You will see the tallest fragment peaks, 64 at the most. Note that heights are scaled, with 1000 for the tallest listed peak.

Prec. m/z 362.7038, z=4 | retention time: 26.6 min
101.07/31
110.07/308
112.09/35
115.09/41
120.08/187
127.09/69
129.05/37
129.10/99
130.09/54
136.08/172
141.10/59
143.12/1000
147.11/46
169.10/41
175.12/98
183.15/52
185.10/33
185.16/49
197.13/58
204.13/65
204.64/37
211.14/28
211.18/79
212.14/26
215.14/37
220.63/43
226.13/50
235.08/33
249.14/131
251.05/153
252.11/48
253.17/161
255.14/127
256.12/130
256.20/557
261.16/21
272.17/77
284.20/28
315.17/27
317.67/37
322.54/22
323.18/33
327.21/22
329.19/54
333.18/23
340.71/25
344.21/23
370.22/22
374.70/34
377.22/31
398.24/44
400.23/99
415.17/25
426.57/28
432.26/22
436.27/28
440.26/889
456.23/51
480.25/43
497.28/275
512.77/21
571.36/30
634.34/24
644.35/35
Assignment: (cam)-LRPLYNHPAGPR
How sure: fairly high
PTMs: carbamidomethylation on the N-terminus
Chemical formula: C65H102N22O16
Theoretical neutral mass: 1446.7844 Da
Bond coverage: 11 of 11
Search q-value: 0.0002
Measured neutral mass: 1446.786 Da
Order not fixed by the main ion series: none
Labelled peaks:
110.07,Imm-H
112.09,Imm-R-NH3
136.08,Imm-Y
141.10,int PA-CO
143.12,a1
169.10,int PA
175.12,y1
183.15,int PL-CO
211.14,int PL
249.14,y5^2+
252.11,int NH
255.14,y2-NH3
272.17,y2
317.67,y6^2+
327.21,b2
329.19,y3
374.70,y7^2+
400.23,y4
415.17,int YNH
426.57,y11^3+
456.23,y8^2+
497.28,y5
512.77,y9^2+
634.34,y6

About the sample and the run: Sample details: material: liver. Proteolytic enzyme: trypsin. Fragmentation = HCD.